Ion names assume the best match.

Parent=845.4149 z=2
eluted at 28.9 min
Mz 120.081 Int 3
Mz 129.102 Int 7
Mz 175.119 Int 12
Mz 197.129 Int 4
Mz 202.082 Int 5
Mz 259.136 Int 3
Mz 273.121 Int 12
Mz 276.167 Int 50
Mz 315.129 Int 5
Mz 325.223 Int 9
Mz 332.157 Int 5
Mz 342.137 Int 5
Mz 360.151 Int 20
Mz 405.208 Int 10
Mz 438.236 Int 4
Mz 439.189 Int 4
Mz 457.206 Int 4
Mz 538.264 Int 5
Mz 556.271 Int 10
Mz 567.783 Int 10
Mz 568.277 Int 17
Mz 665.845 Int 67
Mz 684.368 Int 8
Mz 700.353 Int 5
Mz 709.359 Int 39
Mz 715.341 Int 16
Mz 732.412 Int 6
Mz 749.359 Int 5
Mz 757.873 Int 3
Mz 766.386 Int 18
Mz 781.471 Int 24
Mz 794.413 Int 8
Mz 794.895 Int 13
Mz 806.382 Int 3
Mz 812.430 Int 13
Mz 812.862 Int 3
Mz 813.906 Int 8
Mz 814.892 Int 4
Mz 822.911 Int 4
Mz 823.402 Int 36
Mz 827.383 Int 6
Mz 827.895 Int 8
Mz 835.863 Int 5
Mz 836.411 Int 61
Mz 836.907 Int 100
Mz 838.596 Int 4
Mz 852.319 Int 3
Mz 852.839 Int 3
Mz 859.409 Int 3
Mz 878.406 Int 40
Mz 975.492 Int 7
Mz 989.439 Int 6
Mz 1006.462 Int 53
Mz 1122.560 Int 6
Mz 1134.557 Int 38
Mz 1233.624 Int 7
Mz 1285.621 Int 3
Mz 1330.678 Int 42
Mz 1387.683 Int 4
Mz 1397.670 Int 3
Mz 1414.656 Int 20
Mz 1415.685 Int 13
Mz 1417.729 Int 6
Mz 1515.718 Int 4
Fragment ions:
  175.12 y1
  276.17 y2
  405.21 y3
  568.28 y4
  715.34 y5
  878.41 y6
  1006.46 y7
  1134.56 y8
  567.78 y8^2
  1233.62 y9
  1330.68 y10
  665.85 y10^2
  1417.73 y11
  709.36 y11^2
  766.39 y12^2
  794.90 y13^2
  273.12 b3
  360.15 b4
  457.21 b5
  556.27 b6
  684.37 b7
  812.43 b8
  975.49 b9
  1122.56 b10
  1285.62 b11
  1414.66 b12
  1515.72 b13
  259.14 y2-NH3
  989.44 y7-NH3
  700.35 y11-H2O^2
  757.87 y12-NH3^2
  342.14 b4-H2O
  439.19 b5-H2O
  538.26 b6-H2O
  794.41 b8-H2O
  749.36 b13-H2O^2
  332.16 a4
  836.41 parent-H2O^2
  836.91 parent-NH3^2
  197.13 internal-PV
  202.08 internal-NS
  325.22 internal-PVK
  120.08 Imm-F
Best hit: TGNSPVKQYFYETR
Confidence in the match: confident, 99%
Alternative assignments: none found
Theoretical neutral mass: 1688.8158 Da
Observed mass: 1688.815 Da

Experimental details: The sample: run type: standard. Frag. method: HCD. These are synthetic peptides, not a digest.